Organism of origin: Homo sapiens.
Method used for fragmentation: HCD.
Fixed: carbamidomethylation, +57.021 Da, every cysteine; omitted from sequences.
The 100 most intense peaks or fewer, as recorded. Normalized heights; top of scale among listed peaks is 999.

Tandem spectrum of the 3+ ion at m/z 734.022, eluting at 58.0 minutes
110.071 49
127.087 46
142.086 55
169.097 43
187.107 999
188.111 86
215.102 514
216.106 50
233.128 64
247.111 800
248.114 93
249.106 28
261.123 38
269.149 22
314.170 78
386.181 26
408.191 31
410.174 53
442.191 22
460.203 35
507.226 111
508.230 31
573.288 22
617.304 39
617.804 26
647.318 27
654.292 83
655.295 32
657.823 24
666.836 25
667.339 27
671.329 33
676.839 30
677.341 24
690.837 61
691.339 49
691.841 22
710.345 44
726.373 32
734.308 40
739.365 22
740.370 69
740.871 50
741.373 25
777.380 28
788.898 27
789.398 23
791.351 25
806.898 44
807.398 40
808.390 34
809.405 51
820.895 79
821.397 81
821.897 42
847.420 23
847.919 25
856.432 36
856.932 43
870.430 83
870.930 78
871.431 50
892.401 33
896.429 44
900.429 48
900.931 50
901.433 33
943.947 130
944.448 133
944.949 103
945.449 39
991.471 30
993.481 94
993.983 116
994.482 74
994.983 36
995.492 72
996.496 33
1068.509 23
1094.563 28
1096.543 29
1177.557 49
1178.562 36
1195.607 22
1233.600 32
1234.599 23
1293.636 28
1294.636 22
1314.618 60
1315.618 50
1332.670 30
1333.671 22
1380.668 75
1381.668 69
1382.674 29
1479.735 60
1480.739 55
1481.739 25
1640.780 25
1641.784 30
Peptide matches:
1) DVVSGSEVLHWVTHFPYPM	0.99
Modifications: none
Calculated mass: 2199.0459 Da
Bond coverage: 12 of 18
From protein: StAR-related lipid transfer protein 7, mitochondrial (STARD7, Q9NQZ5)
Protein positions: 205-223
Taxon: Homo sapiens
Precursor neutral mass: 2199.044 Da
Fragment annotation: 110.071 imm H; 187.107 a2; 188.111 a2+i; 215.102 b2; 216.106 b2+i; 233.128 internal PY-CO; 247.111 y2; 248.114 y2+i; 261.123 internal PY; 314.170 b3; 386.181 internal THF; 408.191 internal FPY; 410.174 y3; 507.226 y4; 508.230 y4+i; 654.292 y5; 655.295 y5+i; 791.351 y6; 847.420 b15(2+); 847.919 b15(2+)+i; 892.401 y7; 900.429 y15(2+); 900.931 y15(2+)+i; 901.433 y15(2+)+2i; 943.947 y16(2+); 944.448 y16(2+)+i; 944.949 y16(2+)+2i; 945.449 y16(2+)+3i; 991.471 y8; 993.481 y17(2+); 993.983 y17(2+)+i; 994.482 y17(2+)+2i; 994.983 y17(2+)+3i; 1177.557 y9; 1178.562 y9+i; 1314.618 y10; 1315.618 y10+i